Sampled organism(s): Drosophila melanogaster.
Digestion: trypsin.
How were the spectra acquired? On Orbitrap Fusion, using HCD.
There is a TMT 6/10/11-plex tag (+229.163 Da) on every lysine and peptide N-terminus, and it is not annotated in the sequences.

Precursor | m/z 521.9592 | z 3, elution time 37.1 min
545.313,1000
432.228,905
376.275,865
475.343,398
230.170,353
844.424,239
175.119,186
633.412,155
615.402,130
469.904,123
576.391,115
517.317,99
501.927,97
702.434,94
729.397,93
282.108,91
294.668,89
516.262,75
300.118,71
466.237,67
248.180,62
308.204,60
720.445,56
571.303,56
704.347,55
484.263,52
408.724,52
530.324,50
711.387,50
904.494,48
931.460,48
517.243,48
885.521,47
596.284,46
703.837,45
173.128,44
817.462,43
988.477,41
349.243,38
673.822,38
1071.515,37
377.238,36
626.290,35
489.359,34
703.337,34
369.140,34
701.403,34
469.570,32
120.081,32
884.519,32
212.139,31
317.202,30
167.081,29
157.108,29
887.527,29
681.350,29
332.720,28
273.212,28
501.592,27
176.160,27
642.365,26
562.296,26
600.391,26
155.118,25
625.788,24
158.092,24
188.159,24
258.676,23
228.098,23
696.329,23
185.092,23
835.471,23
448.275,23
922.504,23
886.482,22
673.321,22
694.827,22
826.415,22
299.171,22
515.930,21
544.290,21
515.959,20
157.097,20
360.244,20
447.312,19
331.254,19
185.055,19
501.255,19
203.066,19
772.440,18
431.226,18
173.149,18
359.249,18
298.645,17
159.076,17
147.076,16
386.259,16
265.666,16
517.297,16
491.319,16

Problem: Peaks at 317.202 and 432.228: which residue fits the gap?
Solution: Difference 115.026, in line with aspartate (D) (residue mass 115.027).

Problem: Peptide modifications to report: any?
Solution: No.

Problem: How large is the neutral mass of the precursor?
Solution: 1562.856 Da, found by subtracting 1.00728 from the m/z and multiplying the difference by 3.

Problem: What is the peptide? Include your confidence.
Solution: SDLPSDSGTVK
Certainty: 0.99
Close rivals: none

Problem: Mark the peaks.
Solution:
b3 545.313
b2 432.228
y1 376.275
y2 475.343
tag ion 230.170
b6 844.424
y4 633.412
y4-H2O 615.402
y3 576.391
a3 517.317
y5-H2O 702.434
b5 729.397
internal-PSD-H2O 282.108
internal-PSD 300.118
y4-H2O 2+ 308.204
y5 720.445
b5-H2O 711.387
y7-H2O 904.494
b7 931.460
y6-H2O 817.462
b8 988.477
b9-H2O 1071.515
a5 701.403
b1 317.202
internal-PS-H2O 167.081
b4 642.365
internal-PS 185.092
y6 835.471
y7 922.504
b6-H2O 826.415
parent-H2O 3+ 515.959
internal-PS-CO 157.097
internal-SD-H2O 185.055
internal-SD 203.066
y1-NH3 359.249
internal-GT 159.076

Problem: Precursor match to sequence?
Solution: Taking 521.9592 as the calculated m/z, the error equals 0.0 ppm.

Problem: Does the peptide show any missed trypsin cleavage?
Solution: Missed sites: 0.

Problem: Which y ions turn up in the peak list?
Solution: y1, y2, y3, y4, y5, y6 and y7.

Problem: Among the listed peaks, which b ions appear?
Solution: b1, b2, b3, b4, b5, b6, b7 and b8.